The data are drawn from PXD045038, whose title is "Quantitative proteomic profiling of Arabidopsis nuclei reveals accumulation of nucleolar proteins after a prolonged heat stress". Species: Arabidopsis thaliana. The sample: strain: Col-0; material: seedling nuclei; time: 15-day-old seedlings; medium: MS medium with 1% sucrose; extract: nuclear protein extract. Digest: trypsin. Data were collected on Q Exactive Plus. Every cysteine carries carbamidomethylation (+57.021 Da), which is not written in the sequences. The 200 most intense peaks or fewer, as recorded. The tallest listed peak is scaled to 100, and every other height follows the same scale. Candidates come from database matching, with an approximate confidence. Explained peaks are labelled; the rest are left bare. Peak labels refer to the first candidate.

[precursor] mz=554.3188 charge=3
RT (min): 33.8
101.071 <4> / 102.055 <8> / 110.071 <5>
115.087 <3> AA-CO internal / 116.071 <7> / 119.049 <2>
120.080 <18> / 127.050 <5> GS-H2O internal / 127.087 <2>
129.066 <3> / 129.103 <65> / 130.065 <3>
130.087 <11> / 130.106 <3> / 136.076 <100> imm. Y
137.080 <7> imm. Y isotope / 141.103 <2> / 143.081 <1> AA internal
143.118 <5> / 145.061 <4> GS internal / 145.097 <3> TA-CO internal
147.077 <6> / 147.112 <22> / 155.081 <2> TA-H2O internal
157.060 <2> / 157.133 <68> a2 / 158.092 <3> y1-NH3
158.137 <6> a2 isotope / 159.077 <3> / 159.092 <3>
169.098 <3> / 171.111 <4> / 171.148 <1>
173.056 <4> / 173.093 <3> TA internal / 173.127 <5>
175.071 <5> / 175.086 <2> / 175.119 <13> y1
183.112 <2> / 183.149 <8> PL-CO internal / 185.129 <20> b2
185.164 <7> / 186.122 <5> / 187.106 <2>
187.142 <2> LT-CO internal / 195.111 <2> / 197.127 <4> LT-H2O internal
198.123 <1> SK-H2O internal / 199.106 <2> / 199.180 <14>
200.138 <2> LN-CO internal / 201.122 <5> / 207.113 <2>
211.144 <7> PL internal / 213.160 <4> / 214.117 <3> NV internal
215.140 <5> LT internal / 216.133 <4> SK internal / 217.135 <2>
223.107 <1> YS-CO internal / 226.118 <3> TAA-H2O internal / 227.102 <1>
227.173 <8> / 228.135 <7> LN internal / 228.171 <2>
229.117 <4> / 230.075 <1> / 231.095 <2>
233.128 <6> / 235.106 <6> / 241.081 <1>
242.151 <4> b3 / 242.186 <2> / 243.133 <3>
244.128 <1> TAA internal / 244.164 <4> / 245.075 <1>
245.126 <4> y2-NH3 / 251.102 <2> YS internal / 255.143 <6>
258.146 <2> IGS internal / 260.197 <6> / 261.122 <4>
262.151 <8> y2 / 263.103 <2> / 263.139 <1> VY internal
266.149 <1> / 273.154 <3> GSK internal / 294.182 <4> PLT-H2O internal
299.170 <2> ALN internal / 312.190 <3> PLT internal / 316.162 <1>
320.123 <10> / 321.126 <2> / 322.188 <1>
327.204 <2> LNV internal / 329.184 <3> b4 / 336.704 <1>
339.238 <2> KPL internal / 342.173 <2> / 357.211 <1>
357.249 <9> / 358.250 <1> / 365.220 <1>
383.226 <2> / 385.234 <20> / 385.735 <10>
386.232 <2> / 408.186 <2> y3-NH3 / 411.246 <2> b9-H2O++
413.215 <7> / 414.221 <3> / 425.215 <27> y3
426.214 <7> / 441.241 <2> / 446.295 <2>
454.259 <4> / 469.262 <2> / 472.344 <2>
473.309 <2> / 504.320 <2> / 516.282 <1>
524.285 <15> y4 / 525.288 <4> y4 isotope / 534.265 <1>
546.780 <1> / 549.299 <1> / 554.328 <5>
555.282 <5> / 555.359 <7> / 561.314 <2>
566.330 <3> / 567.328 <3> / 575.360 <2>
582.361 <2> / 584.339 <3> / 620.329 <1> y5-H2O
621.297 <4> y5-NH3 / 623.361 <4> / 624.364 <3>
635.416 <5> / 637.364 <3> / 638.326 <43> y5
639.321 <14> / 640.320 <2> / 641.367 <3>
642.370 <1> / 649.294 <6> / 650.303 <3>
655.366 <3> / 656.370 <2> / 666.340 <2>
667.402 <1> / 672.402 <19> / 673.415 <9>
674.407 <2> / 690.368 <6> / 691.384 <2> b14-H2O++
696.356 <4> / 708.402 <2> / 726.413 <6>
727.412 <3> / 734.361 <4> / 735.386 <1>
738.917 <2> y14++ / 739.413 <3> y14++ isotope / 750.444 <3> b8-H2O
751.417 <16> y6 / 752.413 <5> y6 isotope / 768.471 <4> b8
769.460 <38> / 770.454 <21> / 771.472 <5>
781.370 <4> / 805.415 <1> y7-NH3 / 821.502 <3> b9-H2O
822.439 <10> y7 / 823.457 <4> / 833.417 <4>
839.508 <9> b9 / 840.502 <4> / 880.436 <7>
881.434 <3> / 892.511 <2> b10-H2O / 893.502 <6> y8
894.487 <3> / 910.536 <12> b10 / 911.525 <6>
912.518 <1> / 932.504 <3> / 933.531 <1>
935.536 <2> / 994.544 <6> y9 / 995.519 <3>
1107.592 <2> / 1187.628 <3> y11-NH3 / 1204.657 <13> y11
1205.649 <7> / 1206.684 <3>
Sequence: AIGSKPLTAALNVYSR
Confidence: confident, 99%
Modified residues: none
Calculated mass: 1659.9308 Da
Precursor mass error: +2.3 ppm
Explained intensity: 44%
Bonds covered: 13 of 15
Measured neutral mass: 1659.935 Da
Cleavage: one end was not made by the enzyme
Residues whose order the peaks leave open: A1-I2, P6-L7